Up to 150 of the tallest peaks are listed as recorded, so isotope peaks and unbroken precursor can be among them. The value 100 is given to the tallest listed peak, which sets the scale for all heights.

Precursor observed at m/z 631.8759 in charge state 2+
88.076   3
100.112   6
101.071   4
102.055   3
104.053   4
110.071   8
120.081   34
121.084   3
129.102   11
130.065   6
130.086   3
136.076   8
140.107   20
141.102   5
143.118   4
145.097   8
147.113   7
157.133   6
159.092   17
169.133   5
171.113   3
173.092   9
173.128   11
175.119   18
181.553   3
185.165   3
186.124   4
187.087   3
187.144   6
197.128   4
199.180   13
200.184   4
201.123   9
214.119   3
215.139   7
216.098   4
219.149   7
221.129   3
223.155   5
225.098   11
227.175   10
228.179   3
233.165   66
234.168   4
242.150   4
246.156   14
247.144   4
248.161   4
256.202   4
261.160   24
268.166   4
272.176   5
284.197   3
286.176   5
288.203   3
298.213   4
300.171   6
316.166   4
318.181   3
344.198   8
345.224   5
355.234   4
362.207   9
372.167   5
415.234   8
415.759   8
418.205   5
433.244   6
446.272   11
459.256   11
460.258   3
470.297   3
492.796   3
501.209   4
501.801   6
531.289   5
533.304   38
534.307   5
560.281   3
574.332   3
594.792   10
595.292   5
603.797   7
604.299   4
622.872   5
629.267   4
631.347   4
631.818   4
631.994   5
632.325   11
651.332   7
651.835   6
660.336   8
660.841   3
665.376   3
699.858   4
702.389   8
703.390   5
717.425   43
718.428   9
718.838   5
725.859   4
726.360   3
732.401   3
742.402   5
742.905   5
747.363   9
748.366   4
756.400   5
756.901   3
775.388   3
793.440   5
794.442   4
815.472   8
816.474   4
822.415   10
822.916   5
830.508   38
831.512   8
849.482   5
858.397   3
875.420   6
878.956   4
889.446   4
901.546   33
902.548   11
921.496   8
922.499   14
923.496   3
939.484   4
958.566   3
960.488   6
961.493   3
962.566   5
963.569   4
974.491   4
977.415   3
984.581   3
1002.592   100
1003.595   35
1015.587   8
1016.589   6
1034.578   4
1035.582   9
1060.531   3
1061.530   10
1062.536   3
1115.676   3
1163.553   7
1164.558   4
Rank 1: FITALK[Propionyl]STGLR - fairly high, 90%
Calculated monoisotopic mass: 1261.7394 Da | Error: -1.7 ppm | Backbone bonds with an ion: 10 of 10 | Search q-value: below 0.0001 | Order taken from the database: none
Fragment ions: 175.119 y(1) | 288.203 y(2) | 345.224 y(3) | 446.272 y(4) | 533.304 y(5) | 717.425 y(6) | 830.508 y(7) | 415.759 y(7) 2+ | 901.546 y(8) | 1002.592 y(9) | 501.801 y(9) 2+ | 1115.676 y(10) | 261.160 b(2) | 362.207 b(3) | 433.244 b(4) | 984.581 y(9)-H2O | 492.796 y(9)-H2O 2+ | 344.198 b(3)-H2O | 415.234 b(4)-H2O | 233.165 a(2) | 622.872 precursor-H2O 2+ | 143.118 internal GL-CO | 145.097 internal TA-CO | 171.113 internal GL | 173.092 internal TA | 187.144 internal IT-CO | 197.128 internal IT-H2O | 215.139 internal IT | 268.166 internal ITA-H2O | 286.176 internal ITA | 298.213 internal LK[Propionyl] | 470.297 internal TALK[Propionyl] | 120.081 immonium F | 121.084 immonium F iso1 | 234.168 a(2) iso1 | 534.307 y(5) iso1 | 718.428 y(6) iso1 | 831.512 y(7) iso1 | 902.548 y(8) iso1 | 1003.595 y(9) iso1

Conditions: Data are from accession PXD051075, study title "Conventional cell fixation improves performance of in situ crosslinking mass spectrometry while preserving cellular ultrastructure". Organisms in this study: Escherichia coli and Homo sapiens. Experimental condition: strain: A549; material: cells; treatment: 4% formaldehyde fixation; dose: 1 mM labeling reagent; time: 30 min labeling; medium: Ham's F-12K with 10% FBS. Enzyme: trypsin. Acquired on Orbitrap Eclipse with HCD.